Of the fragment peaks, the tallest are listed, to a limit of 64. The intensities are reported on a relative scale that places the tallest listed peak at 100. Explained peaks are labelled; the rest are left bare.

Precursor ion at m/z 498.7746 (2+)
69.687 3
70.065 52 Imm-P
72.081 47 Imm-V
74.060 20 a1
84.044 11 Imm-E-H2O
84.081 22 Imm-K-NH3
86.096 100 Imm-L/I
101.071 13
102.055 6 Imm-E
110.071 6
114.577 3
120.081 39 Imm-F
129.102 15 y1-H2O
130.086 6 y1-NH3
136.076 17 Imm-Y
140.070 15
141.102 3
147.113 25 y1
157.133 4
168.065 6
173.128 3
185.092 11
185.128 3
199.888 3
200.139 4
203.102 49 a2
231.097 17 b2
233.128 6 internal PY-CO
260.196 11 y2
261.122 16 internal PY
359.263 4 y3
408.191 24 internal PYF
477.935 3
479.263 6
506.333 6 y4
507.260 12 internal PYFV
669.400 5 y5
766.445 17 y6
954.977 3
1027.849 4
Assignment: TEPYFVLK, very strong, 99%
Mods: none; Elemental formula: C49H73N9O13; Explained intensity: 85%; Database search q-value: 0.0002; Source protein: Proline--tRNA ligase (proS, P56124); Organism: Helicobacter pylori; Neutral mass: 995.535 Da

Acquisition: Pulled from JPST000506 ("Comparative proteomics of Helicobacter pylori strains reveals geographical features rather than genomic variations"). The sample: organism: Helicobacter pylori. Protein cleavage by trypsin.